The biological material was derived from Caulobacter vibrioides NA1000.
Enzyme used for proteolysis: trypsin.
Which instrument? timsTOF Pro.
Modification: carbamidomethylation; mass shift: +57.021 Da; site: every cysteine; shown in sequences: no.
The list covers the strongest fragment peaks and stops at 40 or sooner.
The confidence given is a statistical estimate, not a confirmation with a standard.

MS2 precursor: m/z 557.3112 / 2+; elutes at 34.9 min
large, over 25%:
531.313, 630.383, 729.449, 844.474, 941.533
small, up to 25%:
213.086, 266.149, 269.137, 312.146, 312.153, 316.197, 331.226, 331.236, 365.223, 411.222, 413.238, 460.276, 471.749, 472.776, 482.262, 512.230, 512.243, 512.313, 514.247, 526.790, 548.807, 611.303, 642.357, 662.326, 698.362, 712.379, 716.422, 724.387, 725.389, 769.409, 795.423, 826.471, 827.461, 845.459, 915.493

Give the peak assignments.
331.236	y3 +LAK
460.276	y4 +E
531.313	y5 +A
630.383	y6 +V
729.449	y7 +V
365.223	y7++
844.474	y8 +D
941.533	y9 +P
826.471	y8-H2O
827.461	y8-NH3
548.807	prec-NH3++
213.086	int(PD)
312.153	int(PDV)
411.222	int(PDVV)
413.238	int(VAEL)
482.262	int(PDVVA)
611.303	int(PDVVAE)

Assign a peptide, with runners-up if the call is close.
ATPDVVAELAK
Confidence: very strong, 99%

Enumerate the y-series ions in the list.
y3, y4, y5, y6, y7, y8 and y9.